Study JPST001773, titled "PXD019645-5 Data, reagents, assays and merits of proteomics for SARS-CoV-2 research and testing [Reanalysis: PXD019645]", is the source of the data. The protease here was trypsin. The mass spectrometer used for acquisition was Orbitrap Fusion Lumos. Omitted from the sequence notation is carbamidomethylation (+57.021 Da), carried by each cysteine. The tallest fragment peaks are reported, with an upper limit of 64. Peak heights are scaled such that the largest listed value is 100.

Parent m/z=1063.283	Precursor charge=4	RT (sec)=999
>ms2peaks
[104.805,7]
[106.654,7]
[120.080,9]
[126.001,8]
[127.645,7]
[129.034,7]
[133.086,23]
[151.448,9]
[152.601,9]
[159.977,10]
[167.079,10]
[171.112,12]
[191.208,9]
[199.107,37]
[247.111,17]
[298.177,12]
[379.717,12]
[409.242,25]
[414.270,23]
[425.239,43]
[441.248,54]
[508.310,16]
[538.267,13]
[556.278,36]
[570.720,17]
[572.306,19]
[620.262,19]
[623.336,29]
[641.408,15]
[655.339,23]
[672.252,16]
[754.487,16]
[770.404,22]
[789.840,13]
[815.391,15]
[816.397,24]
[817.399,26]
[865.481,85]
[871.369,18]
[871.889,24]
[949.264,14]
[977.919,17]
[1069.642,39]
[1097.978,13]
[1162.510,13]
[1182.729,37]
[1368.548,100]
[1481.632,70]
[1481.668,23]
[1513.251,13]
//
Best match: REPDEHCSEVELPYPDLQEFVADVNVLMALIINGPIK (90%)
Modifications: only the fixed ones | Chemical formula: C189H297N47O60S2 | Cleavages seen: 13 of 36 | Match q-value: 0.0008
Explained peaks: imm. F = 120.08; y4 = 414.27; b9^2 = 570.72; b10^2 = 620.26; y6 = 641.41; y7 = 754.49; b13^2 = 789.84; b14^2 = 871.37; y10 = 1069.64; b18^2 = 1097.98; b19^2 = 1162.51; y11 = 1182.73; b11 = 1368.55; b12 = 1481.63